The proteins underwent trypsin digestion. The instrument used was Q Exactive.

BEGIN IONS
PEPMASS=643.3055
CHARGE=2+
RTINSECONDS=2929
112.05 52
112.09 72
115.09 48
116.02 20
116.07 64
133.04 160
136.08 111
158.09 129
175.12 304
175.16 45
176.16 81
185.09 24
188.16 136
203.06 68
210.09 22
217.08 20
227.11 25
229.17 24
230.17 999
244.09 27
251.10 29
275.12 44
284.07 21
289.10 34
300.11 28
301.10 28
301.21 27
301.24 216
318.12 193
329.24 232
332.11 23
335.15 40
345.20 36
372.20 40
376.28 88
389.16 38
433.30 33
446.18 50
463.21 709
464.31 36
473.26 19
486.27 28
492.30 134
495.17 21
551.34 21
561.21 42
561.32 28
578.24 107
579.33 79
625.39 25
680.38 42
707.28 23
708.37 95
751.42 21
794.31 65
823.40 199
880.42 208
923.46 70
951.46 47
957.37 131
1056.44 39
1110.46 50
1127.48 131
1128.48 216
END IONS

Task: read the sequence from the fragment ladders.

The neutral mass of the precursor (m/z 643.3055, 2+) is 1284.596 Da.

The y-ion series, read from the C-terminus, with a start of 19.018 (water plus a proton):
y1 175.12: +156.10 = R
y2 335.15: +160.03 = C(+57.02)
y(n) 463.21: +128.06 = a gap that fits Q, or A + G (order open)
y(n) 578.24: +115.03 = D
y(n) 707.28: +129.04 = E
y(n) 794.31: +87.03 = S
y(n) 957.37: +163.06 = Y
Whole peptide (MH+) minus the last y ion: 328.23 = V with the terminal +229.16

b series, N-terminal end first, starting from the mass of a proton (1.007):
b1 329.24: +328.23 = V with the terminal +229.16
b2 492.30: +163.06 = Y
b3 579.33: +87.03 = S
b4 708.37: +129.04 = E
b5 823.40: +115.03 = D
b6 880.42: +57.02 = G
b7 951.46: +71.04 = A
Whole peptide (MH+, less water) minus the last b ion: 316.13 = a gap that fits C(+57.02) + R (order open)

So the match is [TMT6plex]-VYSEDGAC[Carbamidomethyl]R, and its mass works out to 1284.597 Da.

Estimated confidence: confident
Ion assignments:
tag ion	230.17
y4	463.21
y1	175.12
b1	329.24
a1	301.24
b6	880.42
b5	823.40
y2-17	318.12
immonium C(cam)	133.04
b2	492.30
y8	957.37
y1-17	158.09
immonium Y	136.08
y5	578.24
b4	708.37
b3	579.33
immonium R-17	112.09
a7	923.46
y7	794.31
y4-17	446.18
b7	951.46
a4	680.38
y5-17	561.21
y2	335.15
y3-17	389.16
a2	464.31
internal GAC[Carbamidomethyl]	289.10
internal YS	251.10
b3-18	561.32
internal DGA	244.09
y6	707.28
internal SED	332.11
internal YSED	495.17
a3	551.34
internal SE	217.08